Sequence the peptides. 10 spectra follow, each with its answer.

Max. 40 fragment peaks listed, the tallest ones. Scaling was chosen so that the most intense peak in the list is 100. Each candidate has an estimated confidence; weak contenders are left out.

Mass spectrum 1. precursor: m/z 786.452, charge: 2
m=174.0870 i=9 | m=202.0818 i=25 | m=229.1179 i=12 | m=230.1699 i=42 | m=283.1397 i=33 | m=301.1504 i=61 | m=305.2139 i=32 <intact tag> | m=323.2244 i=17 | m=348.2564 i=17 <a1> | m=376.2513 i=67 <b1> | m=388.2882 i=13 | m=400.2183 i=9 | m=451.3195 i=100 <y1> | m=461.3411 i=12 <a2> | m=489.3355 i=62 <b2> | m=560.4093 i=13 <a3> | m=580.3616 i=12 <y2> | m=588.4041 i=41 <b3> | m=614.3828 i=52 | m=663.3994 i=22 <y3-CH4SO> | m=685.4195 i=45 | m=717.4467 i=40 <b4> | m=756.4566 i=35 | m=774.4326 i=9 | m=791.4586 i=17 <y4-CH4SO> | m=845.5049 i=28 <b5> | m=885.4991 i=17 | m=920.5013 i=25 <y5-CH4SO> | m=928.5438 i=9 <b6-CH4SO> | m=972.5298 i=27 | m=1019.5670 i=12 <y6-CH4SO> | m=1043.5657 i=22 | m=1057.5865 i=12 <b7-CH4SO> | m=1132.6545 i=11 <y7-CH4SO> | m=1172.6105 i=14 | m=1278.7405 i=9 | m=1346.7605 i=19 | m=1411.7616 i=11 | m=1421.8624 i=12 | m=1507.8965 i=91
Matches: {"(tmtpro)-ALVEQM(ox)EK(tmtpro)": 0.99}
Formula: C56[13C]14H120N12[15N]4O21S; Share of listed intensity explained: 48%; Cleavages seen: 7 of 7; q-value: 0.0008; Precursor neutral mass: 1570.889 Da

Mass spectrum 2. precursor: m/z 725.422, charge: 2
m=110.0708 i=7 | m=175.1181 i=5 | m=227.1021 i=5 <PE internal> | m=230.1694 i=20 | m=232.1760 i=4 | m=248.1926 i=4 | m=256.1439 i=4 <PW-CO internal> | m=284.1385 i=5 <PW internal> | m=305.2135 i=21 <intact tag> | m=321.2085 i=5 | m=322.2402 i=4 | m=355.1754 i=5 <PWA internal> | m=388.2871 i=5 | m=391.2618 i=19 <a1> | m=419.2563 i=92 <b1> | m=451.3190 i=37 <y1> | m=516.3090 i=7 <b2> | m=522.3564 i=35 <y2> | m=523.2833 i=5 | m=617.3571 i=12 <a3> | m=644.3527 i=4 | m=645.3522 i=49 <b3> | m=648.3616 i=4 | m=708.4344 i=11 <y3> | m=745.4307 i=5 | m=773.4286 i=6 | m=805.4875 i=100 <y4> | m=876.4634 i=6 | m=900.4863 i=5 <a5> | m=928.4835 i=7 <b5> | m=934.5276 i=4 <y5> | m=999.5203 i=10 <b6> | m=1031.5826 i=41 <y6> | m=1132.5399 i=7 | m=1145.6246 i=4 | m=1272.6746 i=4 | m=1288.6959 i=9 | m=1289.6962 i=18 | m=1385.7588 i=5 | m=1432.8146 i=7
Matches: {"(tmtpro)-NPEPWAK(tmtpro)": 0.99}
Formula: C55[13C]14H106N12[15N]4O17; Share of listed intensity explained: 77%; Cleavages seen: 6 of 6; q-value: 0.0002; Precursor neutral mass: 1448.829 Da

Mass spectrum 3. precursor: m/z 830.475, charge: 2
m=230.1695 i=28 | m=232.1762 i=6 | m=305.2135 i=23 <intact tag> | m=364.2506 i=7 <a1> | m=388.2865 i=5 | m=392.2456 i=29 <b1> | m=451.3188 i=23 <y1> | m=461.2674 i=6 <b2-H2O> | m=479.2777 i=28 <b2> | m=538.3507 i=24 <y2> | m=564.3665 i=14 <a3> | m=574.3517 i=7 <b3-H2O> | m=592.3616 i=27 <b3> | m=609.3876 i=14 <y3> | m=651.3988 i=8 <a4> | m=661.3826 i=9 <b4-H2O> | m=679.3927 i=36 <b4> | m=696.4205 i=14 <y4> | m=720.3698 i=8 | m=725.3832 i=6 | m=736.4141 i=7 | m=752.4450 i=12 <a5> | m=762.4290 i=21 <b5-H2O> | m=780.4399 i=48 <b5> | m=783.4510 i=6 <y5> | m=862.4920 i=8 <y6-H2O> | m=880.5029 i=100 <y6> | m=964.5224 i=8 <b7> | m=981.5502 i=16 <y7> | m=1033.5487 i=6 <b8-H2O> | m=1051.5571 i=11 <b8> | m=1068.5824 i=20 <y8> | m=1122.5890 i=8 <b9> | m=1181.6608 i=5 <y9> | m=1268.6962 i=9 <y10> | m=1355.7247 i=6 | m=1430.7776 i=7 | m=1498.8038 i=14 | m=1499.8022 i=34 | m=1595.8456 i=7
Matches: {"(tmtpro)-SSLSTPSSASK(tmtpro)": 0.99}
Formula: C58[13C]14H124N14[15N]4O25; Share of listed intensity explained: 81%; Cleavages seen: 10 of 10; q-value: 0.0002; Precursor neutral mass: 1658.935 Da

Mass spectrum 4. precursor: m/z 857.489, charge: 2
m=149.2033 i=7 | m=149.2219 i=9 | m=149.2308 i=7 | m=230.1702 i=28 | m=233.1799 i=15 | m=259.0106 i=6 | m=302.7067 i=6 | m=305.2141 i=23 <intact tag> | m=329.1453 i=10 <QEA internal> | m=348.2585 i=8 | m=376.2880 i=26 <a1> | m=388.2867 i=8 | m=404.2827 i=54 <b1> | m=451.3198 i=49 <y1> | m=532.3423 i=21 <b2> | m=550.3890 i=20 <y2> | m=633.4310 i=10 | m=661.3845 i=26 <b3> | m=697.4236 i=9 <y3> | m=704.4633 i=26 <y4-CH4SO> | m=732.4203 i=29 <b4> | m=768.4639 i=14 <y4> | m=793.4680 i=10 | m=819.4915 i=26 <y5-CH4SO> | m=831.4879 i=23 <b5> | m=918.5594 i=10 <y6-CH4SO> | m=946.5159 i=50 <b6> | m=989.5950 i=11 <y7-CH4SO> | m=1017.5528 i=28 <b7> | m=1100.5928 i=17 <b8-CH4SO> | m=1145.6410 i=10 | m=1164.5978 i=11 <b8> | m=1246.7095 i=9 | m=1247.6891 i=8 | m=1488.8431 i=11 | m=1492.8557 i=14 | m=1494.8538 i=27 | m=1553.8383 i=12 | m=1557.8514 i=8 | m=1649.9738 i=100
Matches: {"(tmtpro)-VQEAVDAM(ox)VK(tmtpro)": 0.99}
Formula: C62[13C]14H130N14[15N]4O23S; Share of listed intensity explained: 61%; Cleavages seen: 9 of 9; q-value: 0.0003; Precursor neutral mass: 1712.963 Da

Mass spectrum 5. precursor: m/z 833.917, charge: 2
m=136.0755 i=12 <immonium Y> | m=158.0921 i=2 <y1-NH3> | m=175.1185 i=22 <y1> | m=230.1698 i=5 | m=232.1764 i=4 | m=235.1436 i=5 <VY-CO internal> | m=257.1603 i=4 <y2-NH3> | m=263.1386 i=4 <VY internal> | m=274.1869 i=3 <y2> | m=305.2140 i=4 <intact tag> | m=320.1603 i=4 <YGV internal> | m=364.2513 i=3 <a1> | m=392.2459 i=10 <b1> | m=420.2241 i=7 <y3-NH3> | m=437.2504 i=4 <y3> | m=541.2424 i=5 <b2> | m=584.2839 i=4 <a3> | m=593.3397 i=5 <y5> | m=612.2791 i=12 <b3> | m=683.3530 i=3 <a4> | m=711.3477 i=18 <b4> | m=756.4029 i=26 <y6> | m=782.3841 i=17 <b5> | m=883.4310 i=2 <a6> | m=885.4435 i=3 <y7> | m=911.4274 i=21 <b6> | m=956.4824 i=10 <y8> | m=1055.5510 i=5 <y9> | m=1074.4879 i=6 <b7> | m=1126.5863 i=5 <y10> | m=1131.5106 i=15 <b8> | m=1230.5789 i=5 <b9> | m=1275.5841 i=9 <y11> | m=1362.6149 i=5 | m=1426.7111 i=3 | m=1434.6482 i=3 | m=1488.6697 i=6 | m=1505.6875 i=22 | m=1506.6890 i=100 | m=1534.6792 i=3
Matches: {"[+304.2071]-SC[+45.9877]AVAEYGVYVR": 0.90}
Precursor neutral mass: 1665.819 Da

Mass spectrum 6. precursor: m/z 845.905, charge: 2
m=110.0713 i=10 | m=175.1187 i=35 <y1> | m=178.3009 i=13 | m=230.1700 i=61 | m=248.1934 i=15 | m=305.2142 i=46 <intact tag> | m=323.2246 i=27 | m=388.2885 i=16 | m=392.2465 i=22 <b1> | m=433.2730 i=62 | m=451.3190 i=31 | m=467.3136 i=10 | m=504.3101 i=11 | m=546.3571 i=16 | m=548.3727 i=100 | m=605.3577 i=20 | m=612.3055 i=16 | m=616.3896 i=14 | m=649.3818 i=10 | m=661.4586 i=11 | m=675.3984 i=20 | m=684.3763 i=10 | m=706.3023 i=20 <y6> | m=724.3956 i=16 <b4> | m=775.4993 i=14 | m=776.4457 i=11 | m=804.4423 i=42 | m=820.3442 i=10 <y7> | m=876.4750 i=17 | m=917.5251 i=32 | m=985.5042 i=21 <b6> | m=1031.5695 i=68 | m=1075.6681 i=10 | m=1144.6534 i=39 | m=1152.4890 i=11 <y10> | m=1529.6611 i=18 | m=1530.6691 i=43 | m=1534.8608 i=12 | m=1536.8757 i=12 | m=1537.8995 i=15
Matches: {"[+304.2071]-SFGQFNPGC[+45.9877]VER": 0.90}
Precursor neutral mass: 1689.795 Da

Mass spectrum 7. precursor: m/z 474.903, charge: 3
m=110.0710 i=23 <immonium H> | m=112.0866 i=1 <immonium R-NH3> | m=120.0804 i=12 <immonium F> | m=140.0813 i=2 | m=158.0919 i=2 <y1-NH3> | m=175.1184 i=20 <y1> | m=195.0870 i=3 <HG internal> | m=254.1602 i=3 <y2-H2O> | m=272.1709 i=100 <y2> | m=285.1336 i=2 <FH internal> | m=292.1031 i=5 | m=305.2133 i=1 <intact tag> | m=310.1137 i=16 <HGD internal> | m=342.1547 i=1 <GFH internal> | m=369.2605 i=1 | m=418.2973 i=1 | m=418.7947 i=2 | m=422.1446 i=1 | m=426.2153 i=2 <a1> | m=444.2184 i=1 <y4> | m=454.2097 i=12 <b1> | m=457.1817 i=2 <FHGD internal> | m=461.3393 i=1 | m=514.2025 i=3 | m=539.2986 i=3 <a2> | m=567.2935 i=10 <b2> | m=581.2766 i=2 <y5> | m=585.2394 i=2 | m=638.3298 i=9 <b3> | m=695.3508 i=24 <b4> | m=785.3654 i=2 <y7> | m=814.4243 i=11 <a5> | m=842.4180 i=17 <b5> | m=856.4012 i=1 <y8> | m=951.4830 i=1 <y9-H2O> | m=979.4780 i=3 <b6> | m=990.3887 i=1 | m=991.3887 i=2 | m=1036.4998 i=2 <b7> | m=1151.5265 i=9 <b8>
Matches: {"[+304.2071]-C[+45.9877]IAGFHGDPR": 0.90}
Precursor neutral mass: 1421.687 Da

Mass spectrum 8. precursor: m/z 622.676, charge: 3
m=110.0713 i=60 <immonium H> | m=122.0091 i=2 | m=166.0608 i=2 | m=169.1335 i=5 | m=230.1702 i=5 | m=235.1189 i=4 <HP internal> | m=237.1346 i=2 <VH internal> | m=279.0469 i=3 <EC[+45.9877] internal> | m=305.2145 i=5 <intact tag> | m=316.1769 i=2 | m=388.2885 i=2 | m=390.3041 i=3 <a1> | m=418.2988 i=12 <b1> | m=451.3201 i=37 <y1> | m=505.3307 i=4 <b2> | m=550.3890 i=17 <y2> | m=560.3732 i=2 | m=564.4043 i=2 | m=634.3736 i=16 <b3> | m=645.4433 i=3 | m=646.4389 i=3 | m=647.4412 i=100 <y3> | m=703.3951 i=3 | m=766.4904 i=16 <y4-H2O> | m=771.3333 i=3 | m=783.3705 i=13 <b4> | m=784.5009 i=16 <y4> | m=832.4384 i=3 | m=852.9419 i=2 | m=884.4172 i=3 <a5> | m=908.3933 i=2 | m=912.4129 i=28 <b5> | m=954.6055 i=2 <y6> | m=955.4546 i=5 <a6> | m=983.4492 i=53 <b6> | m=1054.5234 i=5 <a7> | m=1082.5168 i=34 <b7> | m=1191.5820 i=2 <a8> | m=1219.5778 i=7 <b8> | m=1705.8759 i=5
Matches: {"[+304.2071]-ISEC[+45.9877]EAVHPVK[+304.2071]": 0.90}
Precursor neutral mass: 1865.006 Da

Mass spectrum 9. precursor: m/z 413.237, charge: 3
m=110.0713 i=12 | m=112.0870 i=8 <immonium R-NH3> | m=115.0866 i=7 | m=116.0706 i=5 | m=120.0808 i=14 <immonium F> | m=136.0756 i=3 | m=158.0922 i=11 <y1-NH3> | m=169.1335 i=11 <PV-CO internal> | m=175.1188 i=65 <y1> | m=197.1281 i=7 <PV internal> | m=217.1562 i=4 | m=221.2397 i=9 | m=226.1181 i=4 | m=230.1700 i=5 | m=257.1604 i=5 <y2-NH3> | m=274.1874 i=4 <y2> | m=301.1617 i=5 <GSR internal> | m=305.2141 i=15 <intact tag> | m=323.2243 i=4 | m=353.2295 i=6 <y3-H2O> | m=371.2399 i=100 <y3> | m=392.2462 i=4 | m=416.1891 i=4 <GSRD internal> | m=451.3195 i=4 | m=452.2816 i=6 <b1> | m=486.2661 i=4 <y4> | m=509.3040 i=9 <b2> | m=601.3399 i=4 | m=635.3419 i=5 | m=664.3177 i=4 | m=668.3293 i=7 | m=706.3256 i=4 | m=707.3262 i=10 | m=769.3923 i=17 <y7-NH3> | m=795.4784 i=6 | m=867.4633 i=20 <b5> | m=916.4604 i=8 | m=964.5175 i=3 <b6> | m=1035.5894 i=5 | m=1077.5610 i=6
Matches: {"(tmtpro)-FGSRDPVR": 0.99}
Formula: C48[13C]7H89N15[15N]2O15; Share of listed intensity explained: 73%; Cleavages seen: 6 of 7; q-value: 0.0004; Precursor neutral mass: 1236.689 Da

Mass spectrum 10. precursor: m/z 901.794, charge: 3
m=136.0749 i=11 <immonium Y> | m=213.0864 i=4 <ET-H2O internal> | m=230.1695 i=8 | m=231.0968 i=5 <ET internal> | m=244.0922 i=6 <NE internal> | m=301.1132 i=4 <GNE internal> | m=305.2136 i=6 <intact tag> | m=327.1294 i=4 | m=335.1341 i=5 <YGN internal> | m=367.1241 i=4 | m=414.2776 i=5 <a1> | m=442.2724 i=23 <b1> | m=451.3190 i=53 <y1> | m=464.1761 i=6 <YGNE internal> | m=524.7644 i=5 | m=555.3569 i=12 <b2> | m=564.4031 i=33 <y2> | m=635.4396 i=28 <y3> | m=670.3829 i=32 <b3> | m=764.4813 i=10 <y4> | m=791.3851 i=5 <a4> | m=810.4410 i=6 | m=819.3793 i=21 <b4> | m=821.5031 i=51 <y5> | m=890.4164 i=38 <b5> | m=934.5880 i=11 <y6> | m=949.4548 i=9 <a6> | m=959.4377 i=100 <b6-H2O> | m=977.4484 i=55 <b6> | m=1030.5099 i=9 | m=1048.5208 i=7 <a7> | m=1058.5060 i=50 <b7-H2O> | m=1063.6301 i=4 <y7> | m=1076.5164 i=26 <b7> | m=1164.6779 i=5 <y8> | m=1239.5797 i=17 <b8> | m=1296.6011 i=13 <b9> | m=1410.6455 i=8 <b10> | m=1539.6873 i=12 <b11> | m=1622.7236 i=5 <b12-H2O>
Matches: {"[+304.2071]-HIDC[+45.9877]ASVYGNETEIGEALK[+304.2071]": 0.90}
Precursor neutral mass: 2702.360 Da

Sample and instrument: The biological material was derived from Mus musculus. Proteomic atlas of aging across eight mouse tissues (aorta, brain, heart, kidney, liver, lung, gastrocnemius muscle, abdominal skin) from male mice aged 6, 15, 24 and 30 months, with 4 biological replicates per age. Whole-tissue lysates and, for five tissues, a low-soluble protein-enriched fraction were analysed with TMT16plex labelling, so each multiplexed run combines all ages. The digesting enzyme was trypsin. The mass spectrometer used for acquisition was Orbitrap Fusion Lumos.